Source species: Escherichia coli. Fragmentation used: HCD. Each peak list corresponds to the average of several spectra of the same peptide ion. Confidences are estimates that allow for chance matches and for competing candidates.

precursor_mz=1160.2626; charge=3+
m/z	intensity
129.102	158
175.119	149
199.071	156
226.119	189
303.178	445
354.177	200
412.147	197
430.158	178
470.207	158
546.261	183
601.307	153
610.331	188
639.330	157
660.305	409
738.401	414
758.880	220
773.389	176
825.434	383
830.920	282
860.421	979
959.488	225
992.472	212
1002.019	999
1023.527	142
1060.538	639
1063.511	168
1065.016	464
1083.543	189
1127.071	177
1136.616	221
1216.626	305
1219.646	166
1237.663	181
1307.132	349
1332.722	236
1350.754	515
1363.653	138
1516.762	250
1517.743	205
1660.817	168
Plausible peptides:
1. PPTTIEVSPTITLPQQDPSLM[Oxidation]GVTVSINGADQR (99%)
Modified residues: oxidation on M21
Monoisotopic mass: 3477.7661 Da
Protein: Uncharacterized lipoprotein YajG (yajG, P0ADA5)
Taxon: Escherichia coli
Order not fixed by the main ion series: P1-E6, P9-T10, P14-D17, P18-L20, G22-V23, G29-D31
Peak annotations:
129.102	158	?
175.119	149	y1
199.071	156	?
226.119	189	PQ internal
303.178	445	y2
354.177	200	PQQ internal
412.147	197	?
430.158	178	?
470.207	158	?
546.261	183	y5
601.307	153	PSLM[Oxidation]GV internal
610.331	188	?
639.330	157	b6
660.305	409	y6
738.401	414	b7
758.880	220	?
773.389	176	y7
825.434	383	b8
830.920	282	y16 2+
860.421	979	y8
959.488	225	y9
992.472	212	?
1002.019	999	?
1023.527	142	b10
1060.538	639	y10
1063.511	168	?
1065.016	464	y20 2+
1083.543	189	?
1127.071	177	?
1136.616	221	b11
1216.626	305	y12
1219.646	166	b12-H2O
1237.663	181	b12
1307.132	349	?
1332.722	236	?
1350.754	515	b13
1363.653	138	y13
1516.762	250	?
1517.743	205	?
1660.817	168	y16